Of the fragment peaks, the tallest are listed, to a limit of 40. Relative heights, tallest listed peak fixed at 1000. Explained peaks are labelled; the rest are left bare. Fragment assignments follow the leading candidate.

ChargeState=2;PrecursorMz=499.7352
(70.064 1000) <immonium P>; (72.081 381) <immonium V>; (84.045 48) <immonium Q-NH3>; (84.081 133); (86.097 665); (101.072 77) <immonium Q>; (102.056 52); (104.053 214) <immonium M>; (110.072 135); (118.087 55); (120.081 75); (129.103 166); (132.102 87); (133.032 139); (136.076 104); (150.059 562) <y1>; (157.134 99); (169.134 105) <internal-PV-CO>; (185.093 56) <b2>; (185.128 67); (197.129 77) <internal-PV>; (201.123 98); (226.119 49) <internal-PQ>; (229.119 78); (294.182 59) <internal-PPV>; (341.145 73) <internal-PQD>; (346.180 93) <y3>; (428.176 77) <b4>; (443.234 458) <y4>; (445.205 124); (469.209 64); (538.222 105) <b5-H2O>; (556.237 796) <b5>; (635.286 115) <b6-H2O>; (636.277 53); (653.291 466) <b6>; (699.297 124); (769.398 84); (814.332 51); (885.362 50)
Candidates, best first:
- SPQDQPPVM 99%
Mods: none; Chemical formula: C42H67N11O15S; Explained intensity: 66%; Protein: Inositol polyphosphate 4-phosphatase type II (INPP4B, O15327); Measured neutral mass: 997.456 Da; Residues whose order the peaks leave open: S1-P2, Q3-D4, P7-V8

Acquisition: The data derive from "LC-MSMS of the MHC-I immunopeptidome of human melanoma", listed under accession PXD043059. Species of origin: Homo sapiens. Tissue or cell lysis in CHAPS buffer, MHC I immunoprecipitation with W6/32 antibody beads, acid elution, C18 stage-tip peptide isolation; nanoLC-MS/MS on Orbitrap (Q Exactive HF / HF-X), positive mode, data-dependent acquisition. The sample: extract: MHC class I immunoprecipitated peptides. Take into account that no protease digestion was applied to these peptides.